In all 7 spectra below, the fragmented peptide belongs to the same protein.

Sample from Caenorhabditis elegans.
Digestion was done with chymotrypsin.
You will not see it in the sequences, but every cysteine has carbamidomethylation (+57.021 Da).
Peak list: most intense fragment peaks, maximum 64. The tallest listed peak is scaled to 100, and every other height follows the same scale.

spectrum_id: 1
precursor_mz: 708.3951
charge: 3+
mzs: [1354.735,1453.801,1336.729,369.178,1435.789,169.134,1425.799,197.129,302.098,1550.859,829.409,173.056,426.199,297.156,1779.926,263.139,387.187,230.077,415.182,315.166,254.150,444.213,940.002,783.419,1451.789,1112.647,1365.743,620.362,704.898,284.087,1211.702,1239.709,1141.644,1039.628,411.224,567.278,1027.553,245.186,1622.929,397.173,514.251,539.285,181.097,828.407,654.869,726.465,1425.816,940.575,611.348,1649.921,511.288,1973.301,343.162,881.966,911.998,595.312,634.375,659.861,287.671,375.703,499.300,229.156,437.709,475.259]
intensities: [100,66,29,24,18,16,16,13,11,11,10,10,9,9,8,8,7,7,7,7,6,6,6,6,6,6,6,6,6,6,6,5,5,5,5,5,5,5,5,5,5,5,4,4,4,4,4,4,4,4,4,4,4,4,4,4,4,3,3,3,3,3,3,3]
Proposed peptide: EGDIVKRTGAIVDVPVGDGLL (confidence 0.99)
Marked peaks: 169.134: VP-CO internal, 173.056: GD internal, 197.129: VP internal, 230.077: GDG internal, 245.186: y2, 254.150: PVG internal, 284.087: b3-H2O, 302.098: b3, 343.162: GDGL internal, 369.178: PVGD internal, 387.187: a4, 397.173: b4-H2O, 411.224: VDVP internal, 415.182: b4, 426.199: PVGDG internal, 514.251: b5, 539.285: PVGDGL internal, 611.348: b12-H2O++, 620.362: b12++, 940.002: b19++, 1027.553: b10, 1239.709: b12, 1336.729: b13-H2O, 1354.735: b13, 1425.799: a14, 1435.789: b14-H2O, 1453.801: b14, 1550.859: b15, 1649.921: b16

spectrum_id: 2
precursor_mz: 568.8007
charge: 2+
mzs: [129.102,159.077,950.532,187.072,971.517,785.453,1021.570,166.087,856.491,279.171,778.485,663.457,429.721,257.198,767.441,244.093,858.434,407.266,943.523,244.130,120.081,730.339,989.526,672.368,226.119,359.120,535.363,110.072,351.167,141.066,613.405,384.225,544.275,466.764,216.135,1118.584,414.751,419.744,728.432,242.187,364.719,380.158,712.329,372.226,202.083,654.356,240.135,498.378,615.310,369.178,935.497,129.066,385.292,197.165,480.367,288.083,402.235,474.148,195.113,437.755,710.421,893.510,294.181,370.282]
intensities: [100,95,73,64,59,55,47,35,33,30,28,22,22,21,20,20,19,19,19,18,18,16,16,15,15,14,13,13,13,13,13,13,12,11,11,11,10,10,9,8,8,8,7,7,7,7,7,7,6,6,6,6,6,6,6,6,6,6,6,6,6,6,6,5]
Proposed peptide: DAGDDKKKLF (confidence 0.99)
Marked peaks: 120.081: F immonium, 129.066: AG internal, 159.077: a2, 166.087: y1, 187.072: b2, 216.135: DK-CO internal, 242.187: KL internal, 244.093: b3, 244.130: DK internal, 257.198: KK internal, 279.171: y2, 288.083: GDD internal, 359.120: b4, 370.282: KKL internal, 372.226: DKK internal, 385.292: KKK internal, 407.266: y3, 429.721: b8++, 466.764: y8-H2O++, 474.148: b5, 498.378: KKKL internal, 535.363: y4, 663.457: y5, 712.329: b7-H2O, 730.339: b7, 778.485: y6, 858.434: b8, 893.510: y7, 943.523: a9, 950.532: y8, 971.517: b9, 1021.570: y9

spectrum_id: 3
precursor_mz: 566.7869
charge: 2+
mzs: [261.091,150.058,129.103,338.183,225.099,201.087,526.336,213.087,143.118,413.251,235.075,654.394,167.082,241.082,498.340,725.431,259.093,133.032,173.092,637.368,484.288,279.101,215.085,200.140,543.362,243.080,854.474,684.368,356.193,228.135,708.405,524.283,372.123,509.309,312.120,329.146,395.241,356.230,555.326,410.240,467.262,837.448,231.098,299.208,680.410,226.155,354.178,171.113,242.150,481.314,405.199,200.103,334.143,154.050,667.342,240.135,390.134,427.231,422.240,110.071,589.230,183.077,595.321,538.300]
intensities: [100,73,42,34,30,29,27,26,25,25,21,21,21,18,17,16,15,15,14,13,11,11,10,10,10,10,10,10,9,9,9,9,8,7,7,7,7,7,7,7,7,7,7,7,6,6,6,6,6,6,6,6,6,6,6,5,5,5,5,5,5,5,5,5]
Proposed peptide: GLKNIQAEEM (confidence 0.99)
Marked peaks: 143.118: a2, 150.058: y1, 171.113: b2, 173.092: AE-CO internal, 183.077: AE-H2O internal, 200.103: QA internal, 200.140: NI-CO internal, 201.087: AE internal, 228.135: NI internal, 231.098: EE-CO internal, 241.082: EE-H2O internal, 242.150: IQ internal, 259.093: EE internal, 261.091: y2-H2O, 279.101: y2, 299.208: b3, 329.146: QAE internal, 356.193: NIQ internal, 356.230: LKN internal, 390.134: y3-H2O, 395.241: b4-H2O, 413.251: b4, 427.231: NIQA internal, 484.288: KNIQ internal, 498.340: a5, 509.309: b5-NH3, 526.336: b5, 589.230: y5-H2O, 637.368: b6-NH3, 654.394: b6, 708.405: b7-NH3, 725.431: b7, 837.448: b8-NH3, 854.474: b8

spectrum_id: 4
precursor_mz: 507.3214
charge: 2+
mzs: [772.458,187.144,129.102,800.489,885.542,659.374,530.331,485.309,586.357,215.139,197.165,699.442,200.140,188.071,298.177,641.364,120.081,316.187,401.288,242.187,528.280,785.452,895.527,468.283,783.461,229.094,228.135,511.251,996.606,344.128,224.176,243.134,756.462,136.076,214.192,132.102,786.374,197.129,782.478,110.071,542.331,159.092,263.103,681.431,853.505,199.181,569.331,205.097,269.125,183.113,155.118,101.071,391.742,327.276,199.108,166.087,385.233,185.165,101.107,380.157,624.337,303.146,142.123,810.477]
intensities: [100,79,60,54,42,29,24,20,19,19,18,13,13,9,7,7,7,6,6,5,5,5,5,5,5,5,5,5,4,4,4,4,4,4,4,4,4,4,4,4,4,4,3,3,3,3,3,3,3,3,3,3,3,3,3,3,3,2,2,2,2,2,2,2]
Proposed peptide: KILEERIL (confidence 0.99)
Marked peaks: 101.107: a1, 132.102: y1, 214.192: a2, 224.176: b2-H2O, 242.187: b2, 298.177: b5-H2O++, 327.276: a3, 385.233: b6++, 401.288: y3, 528.280: LEER internal, 530.331: y4, 641.364: y5-H2O, 659.374: y5, 772.458: y6, 885.542: y7

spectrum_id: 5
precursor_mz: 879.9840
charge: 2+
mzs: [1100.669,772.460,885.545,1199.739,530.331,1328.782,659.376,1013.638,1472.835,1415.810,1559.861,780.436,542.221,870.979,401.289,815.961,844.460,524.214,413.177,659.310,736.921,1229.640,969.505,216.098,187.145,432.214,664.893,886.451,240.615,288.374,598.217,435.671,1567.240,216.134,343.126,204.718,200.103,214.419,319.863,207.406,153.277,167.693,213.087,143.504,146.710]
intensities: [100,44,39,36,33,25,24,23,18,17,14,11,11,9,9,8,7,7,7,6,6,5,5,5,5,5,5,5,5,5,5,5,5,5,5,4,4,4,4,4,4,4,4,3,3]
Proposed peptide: AGASGSEVSKILEERIL (confidence 0.99)
Marked peaks: 200.103: b3, 216.098: GAS internal, 216.134: SK internal, 401.289: y3, 413.177: b6-H2O, 530.331: y4, 542.221: b7-H2O, 659.310: b8, 659.376: y5, 664.893: y11++, 736.921: y13++, 772.460: y6, 780.436: y14++, 815.961: y15++, 844.460: y16++, 870.979: precursor-H2O++, 885.545: y7, 969.505: b11-H2O, 1013.638: y8, 1100.669: y9, 1199.739: y10, 1229.640: b13, 1328.782: y11, 1415.810: y12, 1472.835: y13, 1559.861: y14

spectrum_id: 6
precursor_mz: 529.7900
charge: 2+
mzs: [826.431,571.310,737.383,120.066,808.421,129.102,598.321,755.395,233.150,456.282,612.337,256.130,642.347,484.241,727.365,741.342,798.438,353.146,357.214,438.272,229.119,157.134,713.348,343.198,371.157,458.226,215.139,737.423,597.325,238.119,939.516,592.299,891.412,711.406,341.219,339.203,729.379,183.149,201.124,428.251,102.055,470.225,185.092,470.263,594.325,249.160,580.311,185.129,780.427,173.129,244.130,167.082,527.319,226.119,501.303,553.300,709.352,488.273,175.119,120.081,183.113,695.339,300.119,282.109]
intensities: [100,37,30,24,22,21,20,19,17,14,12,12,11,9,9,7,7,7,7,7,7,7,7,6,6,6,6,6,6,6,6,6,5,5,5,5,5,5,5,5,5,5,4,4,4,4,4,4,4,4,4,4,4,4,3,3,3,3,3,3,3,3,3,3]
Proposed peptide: LDKVDPSAIT (confidence 0.99)
Marked peaks: 102.055: y1-H2O, 120.066: y1, 157.134: AI-CO internal, 167.082: PS-H2O internal, 185.092: PS internal, 185.129: AI internal, 201.124: a2, 215.139: y2-H2O, 229.119: b2, 233.150: y2, 238.119: PSA-H2O internal, 244.130: DK internal, 256.130: PSA internal, 282.109: DPS-H2O internal, 300.119: DPS internal, 339.203: b3-H2O, 343.198: DKV internal, 357.214: b3, 371.157: DPSA internal, 438.272: b4-H2O, 456.282: b4, 458.226: DKVD internal, 470.263: b9++, 488.273: y5, 553.300: b5-H2O, 571.310: b5, 737.383: b7-H2O, 755.395: b7, 798.438: a8, 808.421: b8-H2O, 826.431: b8, 939.516: b9

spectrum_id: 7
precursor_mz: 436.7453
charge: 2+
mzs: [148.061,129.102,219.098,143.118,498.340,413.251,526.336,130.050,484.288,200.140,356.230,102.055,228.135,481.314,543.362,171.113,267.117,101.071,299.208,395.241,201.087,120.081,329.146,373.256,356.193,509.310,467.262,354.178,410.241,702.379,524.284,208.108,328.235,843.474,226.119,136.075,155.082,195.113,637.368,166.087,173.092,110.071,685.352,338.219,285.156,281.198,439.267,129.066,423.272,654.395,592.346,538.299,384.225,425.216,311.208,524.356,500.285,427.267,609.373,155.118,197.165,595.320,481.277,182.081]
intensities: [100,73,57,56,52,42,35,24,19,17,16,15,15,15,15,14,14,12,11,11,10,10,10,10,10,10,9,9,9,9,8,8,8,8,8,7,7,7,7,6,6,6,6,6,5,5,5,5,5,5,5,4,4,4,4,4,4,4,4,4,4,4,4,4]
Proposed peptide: GLKNIQAE (confidence 0.99)
Marked peaks: 101.071: Q immonium, 102.055: E immonium, 130.050: y1-H2O, 143.118: a2, 148.061: y1, 171.113: b2, 200.140: NI-CO internal, 201.087: y2-H2O, 219.098: y2, 228.135: NI internal, 281.198: b3-H2O, 299.208: b3, 329.146: y3-H2O, 356.193: NIQ internal, 356.230: LKN internal, 395.241: b4-H2O, 413.251: b4, 484.288: KNIQ internal, 498.340: a5, 509.310: b5-NH3, 526.336: b5, 637.368: b6-NH3, 654.395: b6, 685.352: y6-NH3, 702.379: y6

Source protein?
ATP synthase subunit alpha, mitochondrial (atp-1, Q9XXK1).

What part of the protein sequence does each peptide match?
AGASGSEVSKILEERIL (29-45), KILEERIL (38-45), GLKNIQAE (71-78), GLKNIQAEEM (71-80), EGDIVKRTGAIVDVPVGDGLL (112-132), DAGDDKKKLF (219-228), LDKVDPSAIT (481-490).

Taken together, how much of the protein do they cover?
The sequence coverage is 68 of 538 residues, equal to 13%.